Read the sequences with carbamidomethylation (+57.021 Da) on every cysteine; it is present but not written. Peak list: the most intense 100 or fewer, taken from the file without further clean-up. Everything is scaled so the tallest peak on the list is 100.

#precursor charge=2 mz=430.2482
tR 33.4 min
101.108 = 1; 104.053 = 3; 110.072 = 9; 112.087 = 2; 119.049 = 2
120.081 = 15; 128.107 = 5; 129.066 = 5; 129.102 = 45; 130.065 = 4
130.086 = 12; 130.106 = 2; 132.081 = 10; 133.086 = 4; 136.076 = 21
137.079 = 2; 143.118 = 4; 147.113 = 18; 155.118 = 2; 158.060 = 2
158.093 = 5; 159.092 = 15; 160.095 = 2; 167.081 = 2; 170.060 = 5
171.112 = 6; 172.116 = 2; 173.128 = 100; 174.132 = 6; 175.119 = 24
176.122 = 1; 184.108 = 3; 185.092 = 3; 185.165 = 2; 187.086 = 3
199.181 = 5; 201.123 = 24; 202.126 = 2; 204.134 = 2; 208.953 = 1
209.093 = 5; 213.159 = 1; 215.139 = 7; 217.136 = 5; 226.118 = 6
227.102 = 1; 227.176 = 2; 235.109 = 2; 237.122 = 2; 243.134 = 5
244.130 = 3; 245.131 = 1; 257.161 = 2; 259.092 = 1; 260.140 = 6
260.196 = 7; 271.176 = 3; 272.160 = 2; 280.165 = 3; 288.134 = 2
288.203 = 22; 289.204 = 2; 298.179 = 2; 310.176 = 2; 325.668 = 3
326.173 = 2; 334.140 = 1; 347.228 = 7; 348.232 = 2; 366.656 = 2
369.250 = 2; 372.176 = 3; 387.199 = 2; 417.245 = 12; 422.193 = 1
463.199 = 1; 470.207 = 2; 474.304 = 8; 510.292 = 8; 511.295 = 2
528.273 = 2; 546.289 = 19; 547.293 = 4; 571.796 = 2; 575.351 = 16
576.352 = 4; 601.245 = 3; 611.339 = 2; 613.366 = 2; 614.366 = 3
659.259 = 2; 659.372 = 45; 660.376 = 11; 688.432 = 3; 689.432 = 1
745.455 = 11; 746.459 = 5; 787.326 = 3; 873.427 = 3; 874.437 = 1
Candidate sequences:
1) SLLEELR: very weak
2) SIIEELR: very weak
3) SLLEEIR: very weak
Measured neutral mass: 858.482 Da
Matched peaks for the first candidate: R-NH3 immonium = 112.087 | y(1)-NH3 = 158.093 | a(2) = 173.128 | a(2) iso1 = 174.132 | y(1) = 175.119 | y(1) iso1 = 176.122 | internal LL-CO = 199.181 | b(2) = 201.123 | b(2) iso1 = 202.126 | internal LE-CO = 215.139 | internal LL = 227.176 | internal LE = 243.134 | internal EE = 259.092 | y(2)-NH3 = 271.176 | y(2) = 288.203 | y(2) iso1 = 289.204 | internal LEE = 372.176 | y(3) = 417.245 | y(4)-H2O = 528.273 | y(4) = 546.289 | y(4) iso1 = 547.293 | y(5) = 659.372 | y(5) iso1 = 660.376

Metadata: The sample was prepared from Salmo salar. Sample conditions: material: blood serum. Cleaved with trypsin. Note that the data were acquired on Q Exactive with HCD fragmentation.